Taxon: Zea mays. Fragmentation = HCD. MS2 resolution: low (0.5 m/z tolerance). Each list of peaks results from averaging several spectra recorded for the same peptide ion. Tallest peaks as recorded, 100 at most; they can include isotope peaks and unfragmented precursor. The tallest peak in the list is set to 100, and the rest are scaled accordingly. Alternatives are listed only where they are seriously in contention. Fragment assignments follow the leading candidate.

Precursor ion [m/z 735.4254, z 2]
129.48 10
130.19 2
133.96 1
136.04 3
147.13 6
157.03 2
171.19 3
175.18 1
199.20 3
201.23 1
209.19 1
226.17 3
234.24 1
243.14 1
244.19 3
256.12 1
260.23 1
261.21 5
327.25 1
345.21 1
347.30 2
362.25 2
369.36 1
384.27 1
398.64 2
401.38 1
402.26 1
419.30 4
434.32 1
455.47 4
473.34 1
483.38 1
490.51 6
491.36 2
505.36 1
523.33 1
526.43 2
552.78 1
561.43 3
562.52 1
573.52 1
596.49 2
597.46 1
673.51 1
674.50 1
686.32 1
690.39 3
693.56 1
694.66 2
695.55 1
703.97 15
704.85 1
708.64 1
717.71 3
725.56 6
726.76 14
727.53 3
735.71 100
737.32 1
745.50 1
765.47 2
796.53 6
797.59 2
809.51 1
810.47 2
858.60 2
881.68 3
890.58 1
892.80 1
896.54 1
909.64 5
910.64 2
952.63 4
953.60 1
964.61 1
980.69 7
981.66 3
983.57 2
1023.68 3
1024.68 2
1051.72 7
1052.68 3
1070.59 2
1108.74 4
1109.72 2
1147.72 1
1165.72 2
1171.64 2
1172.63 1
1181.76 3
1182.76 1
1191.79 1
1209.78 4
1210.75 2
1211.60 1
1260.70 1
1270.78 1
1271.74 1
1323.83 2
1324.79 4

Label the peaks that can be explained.
147.13	y1
261.21	y2
362.25	y3
419.30	y4
490.51	y5
561.43	y6
674.50	y7
745.50	y8
369.36	b3
483.38	b4
596.49	b5
725.56	b6
796.53	b7
909.64	b8
980.69	b9
1051.72	b10
1108.74	b11
1209.78	b12
1323.83	b13
130.19	y1-NH3
244.19	y2-NH3
345.21	y3-NH3
473.34	y5-NH3
1191.79	b12-H2O
881.68	a8
726.76	precursor-H2O²⁺
491.36	y5+i
562.52	y6+i
797.59	b7+i
910.64	b8+i
981.66	b9+i
1052.68	b10+i
1109.72	b11+i
1210.75	b12+i

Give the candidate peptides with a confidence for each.
1) RIVNLEALAAGTNK, 99%

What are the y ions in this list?
y1, y2, y3, y4, y5, y6, y7 and y8.

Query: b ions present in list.
b3, b4, b5, b6, b7, b8, b9, b10, b11, b12 and b13.

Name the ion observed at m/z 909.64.
The ion b8 gives the peak at m/z 909.64; it corresponds to the first 8 residues (RIVNLEAL), charge 1+.